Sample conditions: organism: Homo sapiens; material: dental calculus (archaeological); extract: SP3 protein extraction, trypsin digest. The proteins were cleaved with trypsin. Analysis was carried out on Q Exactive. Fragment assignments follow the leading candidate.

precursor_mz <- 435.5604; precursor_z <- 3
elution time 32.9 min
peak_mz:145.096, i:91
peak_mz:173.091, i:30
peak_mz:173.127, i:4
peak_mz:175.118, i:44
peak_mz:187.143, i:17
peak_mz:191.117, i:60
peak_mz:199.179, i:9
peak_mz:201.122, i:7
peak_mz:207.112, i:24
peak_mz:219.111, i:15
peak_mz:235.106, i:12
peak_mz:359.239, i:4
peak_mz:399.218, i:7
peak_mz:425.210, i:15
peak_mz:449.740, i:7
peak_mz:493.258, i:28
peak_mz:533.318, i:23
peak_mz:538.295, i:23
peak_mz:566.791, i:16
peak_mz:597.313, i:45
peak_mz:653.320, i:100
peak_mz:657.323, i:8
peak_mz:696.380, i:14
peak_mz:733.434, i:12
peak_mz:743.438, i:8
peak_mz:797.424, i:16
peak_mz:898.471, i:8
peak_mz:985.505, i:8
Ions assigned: 145.10 = a2, 173.09 = b2, 173.13 = int(TV-CO), 175.12 = y1, 191.12 = int(AF-CO), 201.12 = int(TV), 207.11 = int(FS-CO), 219.11 = int(AF), 235.11 = int(FS), 399.22 = y6^2+, 449.74 = y7^2+, 493.26 = y8^2+, 533.32 = y4-CH4SO, 566.79 = y9^2+, 597.31 = y4, 696.38 = y5, 733.43 = y6-CH4SO, 797.42 = y6, 898.47 = y7, 985.51 = y8
Best hit: TAFSTTVFM[+15.9949]KR, probability 0.99
Formula: C58H93N15O17S | Bond coverage: 7 of 10 | Observed mass: 1303.659 Da